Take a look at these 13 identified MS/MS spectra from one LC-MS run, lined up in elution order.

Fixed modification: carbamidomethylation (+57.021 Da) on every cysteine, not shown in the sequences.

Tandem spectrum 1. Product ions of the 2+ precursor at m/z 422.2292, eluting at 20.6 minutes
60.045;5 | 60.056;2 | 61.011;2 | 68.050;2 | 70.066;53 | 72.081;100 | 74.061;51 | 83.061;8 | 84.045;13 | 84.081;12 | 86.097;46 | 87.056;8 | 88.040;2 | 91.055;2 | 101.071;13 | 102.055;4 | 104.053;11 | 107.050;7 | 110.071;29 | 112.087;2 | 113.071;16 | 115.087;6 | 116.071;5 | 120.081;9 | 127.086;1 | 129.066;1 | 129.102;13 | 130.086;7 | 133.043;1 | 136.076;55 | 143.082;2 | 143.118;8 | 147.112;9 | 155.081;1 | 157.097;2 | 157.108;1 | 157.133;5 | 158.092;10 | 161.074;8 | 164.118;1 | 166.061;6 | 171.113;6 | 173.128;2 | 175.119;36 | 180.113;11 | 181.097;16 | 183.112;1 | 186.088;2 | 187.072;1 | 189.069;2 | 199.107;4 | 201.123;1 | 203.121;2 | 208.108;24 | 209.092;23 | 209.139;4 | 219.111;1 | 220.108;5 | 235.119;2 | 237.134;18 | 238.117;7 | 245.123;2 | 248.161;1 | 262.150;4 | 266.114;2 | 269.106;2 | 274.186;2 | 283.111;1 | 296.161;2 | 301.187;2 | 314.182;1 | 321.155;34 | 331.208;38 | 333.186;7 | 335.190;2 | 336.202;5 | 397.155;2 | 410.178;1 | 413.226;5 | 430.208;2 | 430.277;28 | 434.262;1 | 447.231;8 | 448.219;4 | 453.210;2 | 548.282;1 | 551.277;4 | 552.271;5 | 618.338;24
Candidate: QPGMVGVR
Estimated confidence: 99%
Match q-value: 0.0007
Marked peaks: imm. P 70.066; imm. V 72.081; imm. Q-NH3 84.045; a1 101.071; imm. M 104.053; imm. R-NH3 112.087; internal PG-CO 127.086; internal VG-CO 129.102; internal PG 155.081; internal VG 157.097; y1-H2O 157.108; y1-NH3 158.092; internal GM-CO 161.074; y1 175.119; internal GM 189.069; b2-H2O 208.108; b2-NH3 209.092; b3-NH3 266.114; y2 274.186; y3-NH3 314.182; y3 331.208; b4-NH3 397.155; p-H2O²⁺ 413.226; y4 430.277; y6 618.338

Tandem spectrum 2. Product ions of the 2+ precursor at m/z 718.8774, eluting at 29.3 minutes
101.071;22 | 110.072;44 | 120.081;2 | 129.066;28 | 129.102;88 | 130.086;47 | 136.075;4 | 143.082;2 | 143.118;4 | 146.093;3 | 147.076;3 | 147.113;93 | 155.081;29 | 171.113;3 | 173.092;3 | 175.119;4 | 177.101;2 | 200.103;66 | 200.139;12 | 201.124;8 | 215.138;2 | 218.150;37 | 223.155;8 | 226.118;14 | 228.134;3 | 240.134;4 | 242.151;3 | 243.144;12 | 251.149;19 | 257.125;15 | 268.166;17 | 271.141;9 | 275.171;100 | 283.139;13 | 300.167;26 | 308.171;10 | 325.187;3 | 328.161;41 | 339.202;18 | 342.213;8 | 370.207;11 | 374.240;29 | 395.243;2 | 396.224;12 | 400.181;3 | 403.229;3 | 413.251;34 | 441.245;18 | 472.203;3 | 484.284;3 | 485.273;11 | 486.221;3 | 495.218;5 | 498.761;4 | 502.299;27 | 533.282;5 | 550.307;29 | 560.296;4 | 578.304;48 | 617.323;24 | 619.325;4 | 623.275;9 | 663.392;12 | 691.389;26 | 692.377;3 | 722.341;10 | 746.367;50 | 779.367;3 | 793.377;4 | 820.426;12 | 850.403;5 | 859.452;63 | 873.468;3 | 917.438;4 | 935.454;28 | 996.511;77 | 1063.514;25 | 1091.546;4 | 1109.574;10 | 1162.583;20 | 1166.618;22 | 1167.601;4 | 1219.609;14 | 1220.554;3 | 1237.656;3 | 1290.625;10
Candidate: AGAAGLHIEDQVGAK
Estimated confidence: 99%
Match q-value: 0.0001
Marked peaks: a2 101.071; imm. H 110.072; b2 129.066; y1-H2O 129.102; y1-NH3 130.086; internal AA 143.082; internal GL-CO 143.118; y1 147.113; internal GL 171.113; b3 200.103; y2-H2O 200.139; y2-NH3 201.124; y2 218.150; internal LH-CO 223.155; internal QV 228.134; internal AGL 242.151; a4 243.144; internal LH 251.149; internal GAAG 257.125; b4 271.141; y3 275.171; a5 300.167; internal GLH 308.171; b5 328.161; y4 374.240; internal DQVG 400.181; a6 413.251; b6 441.245; internal EDQV 472.203; y5-NH3 485.273; internal IEDQ 486.221; internal HIED 495.218; y9²⁺ 498.761; y5 502.299; a7 550.307; b7-H2O 560.296; b7 578.304; y6 617.323; y12²⁺ 619.325; a8 663.392; b8 691.389; y7 746.367; b9 820.426; y8 859.452; b10-H2O 917.438; b10 935.454; y9 996.511; b11 1063.514; b12 1162.583; y11 1166.618; b13 1219.609; y12 1237.656

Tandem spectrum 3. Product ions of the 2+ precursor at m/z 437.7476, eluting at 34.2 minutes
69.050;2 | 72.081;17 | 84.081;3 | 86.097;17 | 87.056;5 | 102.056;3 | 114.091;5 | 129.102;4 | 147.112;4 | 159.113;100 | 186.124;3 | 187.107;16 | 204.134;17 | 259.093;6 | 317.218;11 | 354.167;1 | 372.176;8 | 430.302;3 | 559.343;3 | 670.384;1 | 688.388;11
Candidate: SVEEILGK
Estimated confidence: 99%
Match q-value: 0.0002
Marked peaks: imm. V 72.081; imm. K-NH3 84.081; imm. L/I 86.097; imm. E 102.056; y1-H2O 129.102; y1 147.112; a2 159.113; y2-H2O 186.124; b2 187.107; y2 204.134; internal EE 259.093; y3 317.218; internal EEI-H2O 354.167; internal EEI 372.176; y4 430.302; y5 559.343; y6 688.388

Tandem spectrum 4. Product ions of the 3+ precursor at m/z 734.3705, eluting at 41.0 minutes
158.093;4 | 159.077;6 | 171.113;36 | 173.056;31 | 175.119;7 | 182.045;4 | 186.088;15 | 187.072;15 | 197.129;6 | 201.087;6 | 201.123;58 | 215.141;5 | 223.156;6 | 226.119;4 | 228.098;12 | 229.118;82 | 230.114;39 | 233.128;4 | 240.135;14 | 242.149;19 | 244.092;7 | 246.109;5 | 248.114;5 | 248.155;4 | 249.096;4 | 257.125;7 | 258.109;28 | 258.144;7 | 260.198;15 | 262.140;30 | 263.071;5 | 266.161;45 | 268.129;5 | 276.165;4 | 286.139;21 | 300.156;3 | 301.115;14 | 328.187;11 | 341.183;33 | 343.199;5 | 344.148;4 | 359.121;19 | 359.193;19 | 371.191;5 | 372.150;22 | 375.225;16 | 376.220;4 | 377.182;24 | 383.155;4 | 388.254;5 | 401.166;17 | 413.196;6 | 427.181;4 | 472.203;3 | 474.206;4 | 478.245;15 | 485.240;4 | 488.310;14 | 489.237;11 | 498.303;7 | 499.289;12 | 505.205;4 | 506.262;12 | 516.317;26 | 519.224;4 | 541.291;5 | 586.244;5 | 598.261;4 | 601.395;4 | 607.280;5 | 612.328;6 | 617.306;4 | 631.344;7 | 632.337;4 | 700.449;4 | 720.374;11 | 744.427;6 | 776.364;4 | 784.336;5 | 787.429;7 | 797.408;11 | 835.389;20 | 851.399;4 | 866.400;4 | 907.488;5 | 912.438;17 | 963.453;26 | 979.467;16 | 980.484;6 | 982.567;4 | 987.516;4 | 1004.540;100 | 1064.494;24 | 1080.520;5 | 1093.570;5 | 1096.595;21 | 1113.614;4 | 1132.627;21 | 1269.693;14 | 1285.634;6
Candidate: GDIDANAFQHKPYLDQQLK
Estimated confidence: 99%
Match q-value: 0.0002
Marked peaks: b2 173.056; internal ANA 257.125; a3 258.144; y2 260.198; b3-H2O 268.129; b3 286.139; internal IDA 300.156; internal DAN 301.115; internal DQQ 372.150; b4-H2O 383.155; y3 388.254; b4 401.166; internal FQH 413.196; b5 472.203; internal PYLD 489.237; y4-H2O 498.303; y4-NH3 499.289; y4 516.317; internal FQHK 541.291; b6 586.244; y5 631.344; y6 744.427; y7 907.488; y8-NH3 987.516; y8 1004.540; y9 1132.627; y10 1269.693

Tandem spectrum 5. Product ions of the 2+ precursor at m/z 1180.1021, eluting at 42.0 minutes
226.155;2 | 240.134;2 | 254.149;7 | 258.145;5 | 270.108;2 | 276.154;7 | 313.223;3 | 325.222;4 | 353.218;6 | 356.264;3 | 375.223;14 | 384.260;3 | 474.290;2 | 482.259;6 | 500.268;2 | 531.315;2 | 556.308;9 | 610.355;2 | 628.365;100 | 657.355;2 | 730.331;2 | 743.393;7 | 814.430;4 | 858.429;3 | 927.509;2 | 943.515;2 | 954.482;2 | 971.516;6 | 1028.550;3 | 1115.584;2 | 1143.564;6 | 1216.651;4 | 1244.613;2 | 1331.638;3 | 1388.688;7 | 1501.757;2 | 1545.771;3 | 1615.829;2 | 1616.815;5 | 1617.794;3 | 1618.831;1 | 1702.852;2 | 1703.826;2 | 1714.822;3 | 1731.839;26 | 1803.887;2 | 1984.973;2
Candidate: KIAAGDTSNLGDTSTLADPGVVEK
Estimated confidence: 99%
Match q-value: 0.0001
Marked peaks: internal PGV 254.149; y2-H2O 258.145; internal DPG 270.108; y2 276.154; b3 313.223; internal PGVV 353.218; a4 356.264; y3 375.223; b4 384.260; y4 474.290; internal PGVVE 482.259; y5 531.315; b6 556.308; y6-H2O 610.355; y6 628.365; b7 657.355; y7 743.393; y8 814.430; b9 858.429; y9 927.509; a10 943.515; b10-NH3 954.482; b10 971.516; b11 1028.550; y11 1115.584; b12 1143.564; y12 1216.651; b13 1244.613; b14 1331.638; y14 1388.688; y15 1501.757; b16 1545.771; y16 1615.829; b17 1616.815; y17 1702.852; b18-NH3 1714.822; b18 1731.839; y18 1803.887; b21 1984.973

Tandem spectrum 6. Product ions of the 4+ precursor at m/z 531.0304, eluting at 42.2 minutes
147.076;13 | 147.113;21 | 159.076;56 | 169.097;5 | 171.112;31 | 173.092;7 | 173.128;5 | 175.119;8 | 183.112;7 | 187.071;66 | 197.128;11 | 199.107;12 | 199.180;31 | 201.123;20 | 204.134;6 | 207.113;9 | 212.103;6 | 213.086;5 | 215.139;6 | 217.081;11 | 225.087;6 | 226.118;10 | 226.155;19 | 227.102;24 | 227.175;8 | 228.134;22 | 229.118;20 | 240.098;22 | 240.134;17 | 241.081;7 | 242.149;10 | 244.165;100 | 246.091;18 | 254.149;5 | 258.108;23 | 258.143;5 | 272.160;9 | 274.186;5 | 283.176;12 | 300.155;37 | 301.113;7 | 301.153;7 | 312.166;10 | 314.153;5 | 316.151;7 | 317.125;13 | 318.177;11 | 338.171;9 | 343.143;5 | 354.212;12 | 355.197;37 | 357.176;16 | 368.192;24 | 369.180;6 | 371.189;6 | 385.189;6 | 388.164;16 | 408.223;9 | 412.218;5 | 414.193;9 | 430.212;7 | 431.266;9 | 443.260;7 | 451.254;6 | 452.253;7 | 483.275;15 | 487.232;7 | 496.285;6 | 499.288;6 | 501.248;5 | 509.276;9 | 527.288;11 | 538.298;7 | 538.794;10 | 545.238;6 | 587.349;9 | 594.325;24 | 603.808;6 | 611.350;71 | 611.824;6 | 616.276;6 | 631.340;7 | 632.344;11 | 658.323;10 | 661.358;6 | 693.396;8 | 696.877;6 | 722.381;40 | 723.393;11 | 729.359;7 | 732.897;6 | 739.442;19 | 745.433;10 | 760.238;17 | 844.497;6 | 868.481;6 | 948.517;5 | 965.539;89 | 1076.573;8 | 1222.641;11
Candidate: GEILGGMAAVEQPEKPAAQPK
Estimated confidence: 99%
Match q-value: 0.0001
Marked peaks: y1 147.113; a2 159.076; internal PA 169.097; internal LG 171.112; b2 187.071; internal PE-CO 199.107; internal IL-CO 199.180; internal VE-CO 201.123; internal QP 226.118; y2-H2O 226.155; internal PE 227.102; internal IL 227.175; internal LGG 228.134; internal VE 229.118; internal EQ-H2O 240.098; internal PAA 240.134; internal AAV 242.149; y2 244.165; internal GGM 246.091; internal EQ 258.108; internal EK 258.143; a3 272.160; b3 300.155; internal GGMA 317.125; y3-H2O 354.212; y3-NH3 355.197; internal VEQ 357.176; internal PAAQ 368.192; internal AAVE 371.189; y11³⁺ 408.223; y4 443.260; b5-H2O 452.253; y9²⁺ 483.275; b6-H2O 509.276; y10-H2O²⁺ 538.298; y10-NH3²⁺ 538.794; y6-NH3 594.325; y6 611.350; y11²⁺ 611.824; b7 658.323; y12²⁺ 661.358; y13²⁺ 696.877; y14-H2O²⁺ 723.393; b8 729.359; y7 739.442; y8 868.481; y9-NH3 948.517; y9 965.539; y10-NH3 1076.573; y11 1222.641

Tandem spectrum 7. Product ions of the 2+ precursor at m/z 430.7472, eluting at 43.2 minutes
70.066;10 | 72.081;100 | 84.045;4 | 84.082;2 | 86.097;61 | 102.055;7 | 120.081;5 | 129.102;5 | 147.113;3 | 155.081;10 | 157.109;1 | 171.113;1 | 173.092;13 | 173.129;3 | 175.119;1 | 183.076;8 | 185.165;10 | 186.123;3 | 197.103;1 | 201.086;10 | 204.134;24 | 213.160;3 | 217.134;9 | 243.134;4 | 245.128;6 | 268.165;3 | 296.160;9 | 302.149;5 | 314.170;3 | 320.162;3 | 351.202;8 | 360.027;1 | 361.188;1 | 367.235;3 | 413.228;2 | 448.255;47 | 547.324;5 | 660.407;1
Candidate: EALVPFGK
Estimated confidence: 99%
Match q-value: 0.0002
Marked peaks: imm. P 70.066; imm. V 72.081; imm. E-H2O 84.045; imm. K-NH3 84.082; imm. L/I 86.097; a1 102.055; imm. F 120.081; y1-H2O 129.102; y1 147.113; a2 173.092; b2-H2O 183.076; internal LV-CO 185.165; y2-H2O 186.123; b2 201.086; y2 204.134; internal LV 213.160; internal PF-CO 217.134; internal PF 245.128; b3-H2O 296.160; internal PFG 302.149; b3 314.170; y3 351.202; y4 448.255; y5 547.324; y6 660.407

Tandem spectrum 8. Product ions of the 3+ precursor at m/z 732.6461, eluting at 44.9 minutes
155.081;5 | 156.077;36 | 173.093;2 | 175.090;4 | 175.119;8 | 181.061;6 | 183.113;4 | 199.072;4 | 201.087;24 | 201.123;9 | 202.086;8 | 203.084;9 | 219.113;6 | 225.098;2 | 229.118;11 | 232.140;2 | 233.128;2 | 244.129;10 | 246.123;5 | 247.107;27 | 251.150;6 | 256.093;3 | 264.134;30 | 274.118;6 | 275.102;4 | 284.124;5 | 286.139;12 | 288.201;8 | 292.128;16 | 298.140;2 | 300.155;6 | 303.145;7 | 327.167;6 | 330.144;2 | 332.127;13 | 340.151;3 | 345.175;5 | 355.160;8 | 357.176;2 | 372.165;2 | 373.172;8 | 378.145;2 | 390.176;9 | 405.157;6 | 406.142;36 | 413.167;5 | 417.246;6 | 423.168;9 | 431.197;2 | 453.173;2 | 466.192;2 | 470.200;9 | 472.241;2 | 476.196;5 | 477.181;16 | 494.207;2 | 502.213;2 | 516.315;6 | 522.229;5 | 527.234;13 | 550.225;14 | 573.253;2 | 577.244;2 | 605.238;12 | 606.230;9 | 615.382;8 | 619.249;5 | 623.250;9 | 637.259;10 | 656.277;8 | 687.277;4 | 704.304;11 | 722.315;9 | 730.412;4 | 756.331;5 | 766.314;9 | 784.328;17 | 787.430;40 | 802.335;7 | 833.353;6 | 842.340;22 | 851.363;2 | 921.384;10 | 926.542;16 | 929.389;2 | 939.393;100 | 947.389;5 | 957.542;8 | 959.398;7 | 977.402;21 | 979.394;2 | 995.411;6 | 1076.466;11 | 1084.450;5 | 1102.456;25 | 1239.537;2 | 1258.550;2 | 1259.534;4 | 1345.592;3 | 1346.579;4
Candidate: QYMAEVESGVYPGEEHSFH
Estimated confidence: 99%
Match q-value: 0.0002
Marked peaks: internal PG 155.081; y1 156.077; internal AE-CO 173.093; internal MA-CO 175.090; internal AE 201.087; internal EV-CO 201.123; internal MA 203.084; internal HS 225.098; internal EV 229.118; internal SGV 244.129; a2 264.134; b2-H2O 274.118; b2-NH3 275.102; internal PGE 284.124; b2 292.128; internal AEV 300.155; y2 303.145; internal MAE 332.127; y3-H2O 372.165; internal VESG 373.172; y3 390.176; b3-H2O 405.157; b3-NH3 406.142; internal PGEE 413.167; b3 423.168; internal MAEV 431.197; internal GEEH 453.173; y8²⁺ 470.200; b4-H2O 476.196; b4-NH3 477.181; b4 494.207; y4 527.234; internal PGEEH 550.225; b5-H2O 605.238; b5 623.250; internal PGEEHS 637.259; y5 656.277; b6-H2O 704.304; b6 722.315; b7-H2O 833.353; y7 842.340; b7 851.363; y8 939.393; b9-H2O 977.402; b9 995.411; b10-H2O 1076.466; y9-H2O 1084.450; y9 1102.456; b11-H2O 1239.537; y11 1258.550

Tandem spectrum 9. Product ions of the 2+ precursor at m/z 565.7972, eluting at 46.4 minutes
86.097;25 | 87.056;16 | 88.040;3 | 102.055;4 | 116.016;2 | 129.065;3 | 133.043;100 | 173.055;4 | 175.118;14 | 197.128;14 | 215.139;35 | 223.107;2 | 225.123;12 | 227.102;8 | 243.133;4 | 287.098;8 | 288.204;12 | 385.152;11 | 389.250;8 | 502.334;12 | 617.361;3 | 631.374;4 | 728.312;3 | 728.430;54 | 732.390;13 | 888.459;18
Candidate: EICPELTLR
Estimated confidence: 99%
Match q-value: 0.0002
Marked peaks: imm. L/I 86.097; a1 102.055; imm. C(cam) 133.043; y1 175.118; a2 215.139; b2-H2O 225.123; internal PE 227.102; b2 243.133; y2 288.204; b3-H2O 385.152; y3 389.250; y4 502.334; y5 631.374; y6 728.430; y7 888.459

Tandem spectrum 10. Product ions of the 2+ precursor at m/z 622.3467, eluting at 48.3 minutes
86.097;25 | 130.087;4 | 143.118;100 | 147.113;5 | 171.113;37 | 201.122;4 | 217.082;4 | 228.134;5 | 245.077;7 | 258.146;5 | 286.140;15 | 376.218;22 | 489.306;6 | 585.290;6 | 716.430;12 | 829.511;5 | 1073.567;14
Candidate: AVDELNLITQK
Estimated confidence: 99%
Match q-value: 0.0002
Marked peaks: imm. L/I 86.097; y1-NH3 130.087; a2 143.118; y1 147.113; b2 171.113; internal DE-CO 217.082; internal LN 228.134; internal DE 245.077; a3 258.146; b3 286.140; y3 376.218; y4 489.306; y6 716.430; y7 829.511

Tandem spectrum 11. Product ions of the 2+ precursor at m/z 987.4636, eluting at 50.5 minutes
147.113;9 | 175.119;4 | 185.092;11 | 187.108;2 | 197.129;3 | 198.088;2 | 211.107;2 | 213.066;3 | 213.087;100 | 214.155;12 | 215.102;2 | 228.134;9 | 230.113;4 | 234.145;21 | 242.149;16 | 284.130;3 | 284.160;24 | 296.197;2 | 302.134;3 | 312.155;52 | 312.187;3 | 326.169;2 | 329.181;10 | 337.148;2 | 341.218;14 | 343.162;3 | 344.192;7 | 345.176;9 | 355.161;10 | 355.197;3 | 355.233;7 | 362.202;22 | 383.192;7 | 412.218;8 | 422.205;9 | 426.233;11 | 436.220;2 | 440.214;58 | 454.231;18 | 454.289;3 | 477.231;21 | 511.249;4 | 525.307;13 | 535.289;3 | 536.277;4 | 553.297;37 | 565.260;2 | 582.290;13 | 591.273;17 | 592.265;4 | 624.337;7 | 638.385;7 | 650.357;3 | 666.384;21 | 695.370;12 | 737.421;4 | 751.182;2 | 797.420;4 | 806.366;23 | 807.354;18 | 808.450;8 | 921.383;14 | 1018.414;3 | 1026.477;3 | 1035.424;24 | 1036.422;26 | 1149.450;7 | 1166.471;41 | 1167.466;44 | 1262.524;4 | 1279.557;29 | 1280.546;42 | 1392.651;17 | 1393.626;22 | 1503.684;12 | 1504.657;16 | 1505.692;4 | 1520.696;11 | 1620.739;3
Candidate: AAPDVQLLMNDSQNDQSK
Estimated confidence: 99%
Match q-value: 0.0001
Marked peaks: y1 147.113; y2 234.145; internal PDV 312.155; b4-H2O 337.148; internal VQL 341.218; internal DVQ 343.162; y3-H2O 344.192; y3-NH3 345.176; b4 355.161; internal QLL 355.233; y3 362.202; internal APDV 383.192; a5 426.233; b5-H2O 436.220; internal PDVQ 440.214; b5 454.231; y4 477.231; internal PDVQL 553.297; b6-NH3 565.260; b6 582.290; y5 591.273; internal PDVQLL 666.384; b7 695.370; y7 806.366; b8 808.450; y8 921.383; y9-NH3 1018.414; y9 1035.424; y9+i 1036.422; y10-NH3 1149.450; y10 1166.471; y10+i 1167.466; y11-NH3 1262.524; y11 1279.557; y12 1392.651; y13-NH3 1503.684; y13 1520.696

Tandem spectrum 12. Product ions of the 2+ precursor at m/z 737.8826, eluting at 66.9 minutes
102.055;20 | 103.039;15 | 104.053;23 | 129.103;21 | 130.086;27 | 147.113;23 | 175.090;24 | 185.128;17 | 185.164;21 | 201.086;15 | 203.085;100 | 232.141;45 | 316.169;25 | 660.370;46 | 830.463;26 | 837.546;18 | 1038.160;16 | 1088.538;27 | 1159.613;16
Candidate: MALAEEAVTIVDGR
Estimated confidence: 90%
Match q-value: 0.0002
Marked peaks: imm. E 102.055; imm. M 104.053; a2 175.090; internal AL 185.128; internal AE 201.086; b2 203.085; y2 232.141; b3 316.169; y6 660.370; y8 830.463; y11 1159.613

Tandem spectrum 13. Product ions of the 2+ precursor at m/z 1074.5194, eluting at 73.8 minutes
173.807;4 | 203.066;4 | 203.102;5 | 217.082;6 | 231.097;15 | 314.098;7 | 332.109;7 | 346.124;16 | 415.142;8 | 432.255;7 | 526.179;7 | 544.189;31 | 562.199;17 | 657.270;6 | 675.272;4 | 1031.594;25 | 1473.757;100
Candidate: TEDSEIPDTEPFILEGLSR
Estimated confidence: 90%
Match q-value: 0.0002
Marked peaks: internal DS 203.066; a2 203.102; internal SE 217.082; b2 231.097; internal EDS-H2O 314.098; internal EDS 332.109; b3 346.124; b4-H2O 415.142; y4 432.255; b5-H2O 544.189; b5 562.199; b6-H2O 657.270; y9 1031.594; y13 1473.757

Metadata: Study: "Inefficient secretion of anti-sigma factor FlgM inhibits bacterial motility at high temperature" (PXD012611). Sample: Escherichia coli. Digestion: trypsin. The data come from Q Exactive.